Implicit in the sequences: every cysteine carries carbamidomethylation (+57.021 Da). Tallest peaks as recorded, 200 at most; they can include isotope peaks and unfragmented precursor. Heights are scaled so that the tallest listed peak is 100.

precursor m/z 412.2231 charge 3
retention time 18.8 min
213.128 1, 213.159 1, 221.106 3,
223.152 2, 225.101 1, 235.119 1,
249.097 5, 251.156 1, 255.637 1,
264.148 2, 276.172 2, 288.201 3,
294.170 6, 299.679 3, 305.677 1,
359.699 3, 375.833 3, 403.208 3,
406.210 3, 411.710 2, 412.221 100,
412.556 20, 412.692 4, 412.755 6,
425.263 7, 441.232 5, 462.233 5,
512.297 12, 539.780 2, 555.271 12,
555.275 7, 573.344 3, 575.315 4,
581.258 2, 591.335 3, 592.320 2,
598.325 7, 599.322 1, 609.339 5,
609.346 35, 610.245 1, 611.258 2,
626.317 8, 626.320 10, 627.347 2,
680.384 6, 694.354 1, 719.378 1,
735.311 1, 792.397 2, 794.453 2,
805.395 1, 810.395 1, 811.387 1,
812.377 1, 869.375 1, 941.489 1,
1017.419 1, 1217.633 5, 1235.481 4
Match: RHFNAPSHIR
Estimated probability: 99%
Molecular formula: C54H83N21O13
Calculated monoisotopic mass: 1233.6479 Da
Precursor mass error: -0.4 ppm
Matched intensity: 65%
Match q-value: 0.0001
Protein match: Ribosomal protein L26 (RL26, C1BI74)
Protein's organism: Oncorhynchus mykiss
Order not fixed by the main ion series: I9-R10
Fragment assignments:
* 288.201 = y2
* 425.263 = y3
* 512.297 = y4
* 609.346 = y5
* 680.384 = y6
* 941.489 = y8
* 539.780 = y9++
* 294.170 = b2
* 441.232 = b3
* 555.275 = b4
* 626.317 = b5
* 810.395 = b7
* 591.335 = y5-H2O
* 592.320 = y5-NH3
* 792.397 = b7-H2O
* 412.221 = p+++
* 412.556 = p+++ M+1

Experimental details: The sample material stems from Oncorhynchus mykiss. Sample conditions: material: posterior intestinal mucosa; treatment: mock exposure (sterile tryptic soya broth); time: 3 days post exposure; extract: FASP tryptic digest. Proteins were proteolysed with trypsin. Instrument for these spectra: TripleTOF 5600.